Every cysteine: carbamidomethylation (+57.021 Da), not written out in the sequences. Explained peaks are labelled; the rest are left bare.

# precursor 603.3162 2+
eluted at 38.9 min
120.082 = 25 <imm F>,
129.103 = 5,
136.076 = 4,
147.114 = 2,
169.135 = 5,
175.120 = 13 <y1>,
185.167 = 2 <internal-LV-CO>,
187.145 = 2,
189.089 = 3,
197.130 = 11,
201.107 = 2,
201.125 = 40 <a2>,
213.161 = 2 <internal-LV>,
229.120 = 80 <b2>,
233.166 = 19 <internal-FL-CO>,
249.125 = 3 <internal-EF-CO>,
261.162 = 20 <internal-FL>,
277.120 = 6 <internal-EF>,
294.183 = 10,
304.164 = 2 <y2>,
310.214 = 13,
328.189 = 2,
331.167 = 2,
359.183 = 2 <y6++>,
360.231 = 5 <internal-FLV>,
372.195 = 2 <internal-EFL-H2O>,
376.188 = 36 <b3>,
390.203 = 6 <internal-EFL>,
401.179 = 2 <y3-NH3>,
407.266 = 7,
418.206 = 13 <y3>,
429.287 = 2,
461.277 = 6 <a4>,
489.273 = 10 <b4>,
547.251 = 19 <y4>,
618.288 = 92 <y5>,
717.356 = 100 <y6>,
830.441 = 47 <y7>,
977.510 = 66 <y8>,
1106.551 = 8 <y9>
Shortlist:
- VEFLVAENER - almost certain, 99%
Modified residues: none
Chemical formula: C53H84N14O18
Cleavages seen: 9 of 9
Observed mass: 1204.618 Da
Order not shown by the fragments: none

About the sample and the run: Sample source (organism): Homo sapiens. The fragmentation method was HCD.